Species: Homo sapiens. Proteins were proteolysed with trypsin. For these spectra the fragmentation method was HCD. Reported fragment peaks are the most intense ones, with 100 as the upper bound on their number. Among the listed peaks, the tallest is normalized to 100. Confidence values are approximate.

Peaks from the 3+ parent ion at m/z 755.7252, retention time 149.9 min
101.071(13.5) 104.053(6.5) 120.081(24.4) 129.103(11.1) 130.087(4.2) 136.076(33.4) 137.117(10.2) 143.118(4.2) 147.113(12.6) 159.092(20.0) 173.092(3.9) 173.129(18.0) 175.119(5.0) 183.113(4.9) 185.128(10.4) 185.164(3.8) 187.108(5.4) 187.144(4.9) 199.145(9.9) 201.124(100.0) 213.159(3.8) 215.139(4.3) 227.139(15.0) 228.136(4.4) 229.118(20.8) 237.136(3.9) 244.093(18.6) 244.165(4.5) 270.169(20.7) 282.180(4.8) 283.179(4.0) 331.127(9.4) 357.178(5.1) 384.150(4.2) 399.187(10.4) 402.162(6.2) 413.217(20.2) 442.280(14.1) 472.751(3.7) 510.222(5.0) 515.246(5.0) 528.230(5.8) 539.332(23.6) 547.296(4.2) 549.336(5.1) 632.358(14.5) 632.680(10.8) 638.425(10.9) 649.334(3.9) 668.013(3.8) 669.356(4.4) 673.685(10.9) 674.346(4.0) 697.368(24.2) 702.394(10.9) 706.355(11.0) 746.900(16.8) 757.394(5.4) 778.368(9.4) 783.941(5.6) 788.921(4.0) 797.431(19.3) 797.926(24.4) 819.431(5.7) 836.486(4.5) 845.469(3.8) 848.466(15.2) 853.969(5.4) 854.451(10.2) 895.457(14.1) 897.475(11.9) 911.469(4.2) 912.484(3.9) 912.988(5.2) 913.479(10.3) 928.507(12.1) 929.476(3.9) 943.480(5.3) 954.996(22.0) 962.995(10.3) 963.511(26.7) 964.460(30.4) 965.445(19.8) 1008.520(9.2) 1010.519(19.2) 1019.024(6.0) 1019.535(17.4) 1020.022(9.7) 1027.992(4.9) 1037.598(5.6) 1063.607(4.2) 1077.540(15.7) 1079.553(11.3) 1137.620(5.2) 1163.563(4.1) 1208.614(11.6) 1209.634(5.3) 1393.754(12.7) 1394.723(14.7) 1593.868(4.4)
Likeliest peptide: DIQDSLTVSNEVQTAKEFIK (very strong)
Modifications: none
Calculated mass: 2264.1536 Da
Precursor error: +0.1 ppm
Explained intensity: 34%
Backbone bonds with an ion: 10 of 19
Taxon: Homo sapiens
Peak labels: 147.113 y1, 836.486 y7, 1063.607 y9, 1393.754 y12, 697.368 y12^2+, 746.900 y13^2+, 1593.868 y14, 797.431 y14^2+, 853.969 y15^2+, 897.475 y16^2+, 954.996 y17^2+, 1019.024 y18^2+, 229.118 b2, 357.178 b3, 129.103 y1-H2O, 130.087 y1-NH3, 788.921 y14-NH3^2+, 845.469 y15-NH3^2+, 1010.519 y18-NH3^2+, 201.124 a2, 331.127 int. QDS, 101.071 Imm-Q, 120.081 Imm-F, 797.926 y14^2+ 13C